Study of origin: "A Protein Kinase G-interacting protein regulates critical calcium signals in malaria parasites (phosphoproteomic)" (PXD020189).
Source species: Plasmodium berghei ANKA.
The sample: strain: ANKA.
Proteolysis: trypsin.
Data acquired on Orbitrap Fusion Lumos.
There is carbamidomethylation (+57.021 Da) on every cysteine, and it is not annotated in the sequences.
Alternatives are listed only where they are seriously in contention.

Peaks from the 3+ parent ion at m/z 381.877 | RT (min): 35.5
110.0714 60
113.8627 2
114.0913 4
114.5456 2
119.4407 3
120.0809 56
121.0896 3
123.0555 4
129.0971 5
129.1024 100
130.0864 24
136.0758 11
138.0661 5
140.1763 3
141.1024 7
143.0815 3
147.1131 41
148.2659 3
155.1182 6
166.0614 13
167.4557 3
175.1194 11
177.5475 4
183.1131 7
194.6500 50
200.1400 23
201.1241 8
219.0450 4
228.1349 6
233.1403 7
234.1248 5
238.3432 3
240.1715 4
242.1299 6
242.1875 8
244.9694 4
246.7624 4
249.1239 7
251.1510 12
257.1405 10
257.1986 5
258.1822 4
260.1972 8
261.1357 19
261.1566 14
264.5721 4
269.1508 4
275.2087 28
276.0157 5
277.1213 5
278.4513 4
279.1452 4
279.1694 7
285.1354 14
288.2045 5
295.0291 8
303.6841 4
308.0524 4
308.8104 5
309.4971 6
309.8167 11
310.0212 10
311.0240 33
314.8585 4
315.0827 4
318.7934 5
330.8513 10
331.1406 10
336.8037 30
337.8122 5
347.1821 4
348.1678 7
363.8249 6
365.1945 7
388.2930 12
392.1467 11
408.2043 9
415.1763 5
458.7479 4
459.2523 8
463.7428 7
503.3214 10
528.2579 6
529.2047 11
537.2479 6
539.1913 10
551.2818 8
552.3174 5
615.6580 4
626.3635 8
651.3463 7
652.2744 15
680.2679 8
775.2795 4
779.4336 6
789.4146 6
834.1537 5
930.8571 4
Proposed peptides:
1) NIHFEDLKK - 99%
PTMs: none
Elemental formula: C52H82N14O15
Calculated monoisotopic mass: 1142.6084 Da
Bond coverage: 6 of 8
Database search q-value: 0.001
Source protein: Calpain catalytic domain-containing protein (PBANKA_1335100, A0A509AX61)
Location: 1414-1422
Neutral mass: 1142.609 Da
Order taken from the database: N1-I2, F4-E5
Ion assignments:
ion	m/z
immonium H	110.0714
immonium F	120.0809
y1-H2O	129.1024
y1-NH3	130.0864
y1	147.1131
y3++	194.6500
a2	200.1400
b2	228.1349
y2-H2O	257.1986
y2-NH3	258.1822
y2	275.2087
b3-H2O	347.1821
b3-NH3	348.1678
b3	365.1945
y3	388.2930
internal-FED	392.1467
y7++	458.7479
y4	503.3214
internal-HFED	529.2047
y6	779.4336